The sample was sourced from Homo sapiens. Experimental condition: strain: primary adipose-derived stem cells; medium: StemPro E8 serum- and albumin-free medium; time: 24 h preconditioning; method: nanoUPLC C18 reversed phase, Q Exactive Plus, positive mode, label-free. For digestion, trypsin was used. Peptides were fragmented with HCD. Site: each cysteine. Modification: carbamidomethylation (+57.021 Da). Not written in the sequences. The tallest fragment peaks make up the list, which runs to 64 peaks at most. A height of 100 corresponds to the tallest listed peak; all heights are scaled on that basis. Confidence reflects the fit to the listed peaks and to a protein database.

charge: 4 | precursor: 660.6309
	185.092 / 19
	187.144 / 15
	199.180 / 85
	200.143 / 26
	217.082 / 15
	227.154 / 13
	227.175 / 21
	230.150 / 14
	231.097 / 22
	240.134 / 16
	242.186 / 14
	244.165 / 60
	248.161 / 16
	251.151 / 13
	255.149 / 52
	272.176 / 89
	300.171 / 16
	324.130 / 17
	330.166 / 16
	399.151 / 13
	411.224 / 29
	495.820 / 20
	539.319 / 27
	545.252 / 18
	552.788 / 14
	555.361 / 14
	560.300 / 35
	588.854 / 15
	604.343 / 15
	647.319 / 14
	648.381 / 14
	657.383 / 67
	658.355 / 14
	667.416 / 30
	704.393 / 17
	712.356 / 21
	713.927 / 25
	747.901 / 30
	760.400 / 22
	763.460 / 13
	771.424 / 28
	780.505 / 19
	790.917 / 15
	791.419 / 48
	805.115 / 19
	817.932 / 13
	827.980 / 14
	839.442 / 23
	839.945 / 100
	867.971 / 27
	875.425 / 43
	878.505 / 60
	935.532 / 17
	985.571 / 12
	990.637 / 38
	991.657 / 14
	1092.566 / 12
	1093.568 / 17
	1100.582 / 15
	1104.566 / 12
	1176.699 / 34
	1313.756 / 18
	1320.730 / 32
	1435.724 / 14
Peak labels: 199.180 -> a2, 657.383 -> y11++, 878.505 -> y15++, 990.637 -> y8, 1176.699 -> y10, 667.416 -> y5, 411.224 -> y3, 771.424 -> b7, 539.319 -> y4, 713.927 -> y12++, 227.175 -> b2, 495.820 -> y8++, 780.505 -> y6, 805.115 -> y21+++, 1313.756 -> y11, 324.130 -> int(HGE), 330.166 -> int(TEV), 248.161 -> y2, 588.854 -> y10++, 648.381 -> y11-H2O++, 827.980 -> y14++, 230.150 -> y2-H2O, 763.460 -> y13++
Likeliest peptide: LIKEGETITEVIHGEPIIKKYTK, almost certain
PTMs: none | Chemical formula: C121H203N29O36 | Backbone bonds with an ion: 14 of 22 | From protein: Periostin (POSTN, Q15063) | Location: 713-735 | Taxon: Homo sapiens | Residues the ladder does not order: K3-T7, G14-E15, P16-I17, T22-K23